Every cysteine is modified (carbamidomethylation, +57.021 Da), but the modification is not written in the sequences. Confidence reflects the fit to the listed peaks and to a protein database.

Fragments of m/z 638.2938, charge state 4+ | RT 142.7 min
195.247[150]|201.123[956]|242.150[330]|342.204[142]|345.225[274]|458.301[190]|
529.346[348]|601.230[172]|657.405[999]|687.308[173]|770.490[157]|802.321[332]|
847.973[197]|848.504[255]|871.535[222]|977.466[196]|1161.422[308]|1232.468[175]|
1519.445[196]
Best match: DLLALAHDIENLADDEDCSGHAR (60%); or anything else (40%)
Observed mass: 2549.146 Da
Fragment matches:
  201.123 a2
  342.204 b3
  687.308 y6
  802.321 y7
  1161.422 y10
  1232.468 y11

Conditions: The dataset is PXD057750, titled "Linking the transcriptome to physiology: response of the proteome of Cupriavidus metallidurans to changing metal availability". Sample source (organism): Cupriavidus metallidurans CH34. Enzyme used for proteolysis: trypsin. Tandem mass spectra were obtained on Orbitrap Exploris 480 by means of HCD fragmentation.